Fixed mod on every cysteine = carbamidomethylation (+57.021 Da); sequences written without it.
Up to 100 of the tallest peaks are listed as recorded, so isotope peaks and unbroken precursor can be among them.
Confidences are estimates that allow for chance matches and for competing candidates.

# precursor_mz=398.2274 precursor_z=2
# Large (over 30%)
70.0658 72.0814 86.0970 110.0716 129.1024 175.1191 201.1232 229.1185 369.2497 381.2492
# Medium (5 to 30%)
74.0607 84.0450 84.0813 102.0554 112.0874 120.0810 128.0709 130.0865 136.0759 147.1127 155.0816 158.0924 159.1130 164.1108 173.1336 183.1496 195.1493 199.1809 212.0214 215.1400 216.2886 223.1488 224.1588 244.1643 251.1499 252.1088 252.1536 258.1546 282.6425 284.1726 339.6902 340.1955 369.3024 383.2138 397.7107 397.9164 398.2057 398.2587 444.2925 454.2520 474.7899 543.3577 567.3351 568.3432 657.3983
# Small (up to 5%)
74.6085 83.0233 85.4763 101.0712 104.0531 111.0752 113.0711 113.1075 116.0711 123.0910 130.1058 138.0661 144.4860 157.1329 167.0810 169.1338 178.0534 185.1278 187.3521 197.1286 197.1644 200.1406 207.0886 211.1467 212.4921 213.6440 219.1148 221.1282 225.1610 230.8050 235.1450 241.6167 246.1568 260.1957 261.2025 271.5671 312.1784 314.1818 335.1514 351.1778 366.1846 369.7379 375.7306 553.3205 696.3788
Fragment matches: y1 175.1191; y2 312.1784; y3 383.2138; y4 454.2520; y5 567.3351; y5 2+ 284.1726; y6 696.3788; b2 229.1185; y1-NH3 158.0924; y3-NH3 366.1846; y4-NH3 2+ 219.1148; y6-H2O 2+ 339.6902; a2 201.1232; Imm-V 72.0814; Imm-E-H2O 84.0450; Imm-L/I 86.0970; Imm-E 102.0554; Imm-H 110.0716; Imm-R-NH3 112.0874; Imm-H isotope 111.0752; y6-H2O 2+ isotope 340.1955; y5 isotope 568.3432
Interpretation: VELAAHR (0.99)
PTMs: none | Elemental formula: C34H58N12O10 | Theoretical neutral mass: 794.4399 Da | Share of listed intensity explained: 36% | Bonds covered: 6 of 6 | Protein match: Sulfhydryl oxidase 2 (Qsox2, Q3TMX7) | Taxon: Mus musculus | Measured neutral mass: 794.440 Da | Residues whose order the peaks leave open: none

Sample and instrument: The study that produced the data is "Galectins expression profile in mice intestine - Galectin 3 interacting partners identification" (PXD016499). Species of origin: Mus musculus. Experimental condition: strain: C57BL/6; material: jejunum enterocytes. The digesting enzyme was trypsin. Fragmentation was done with HCD.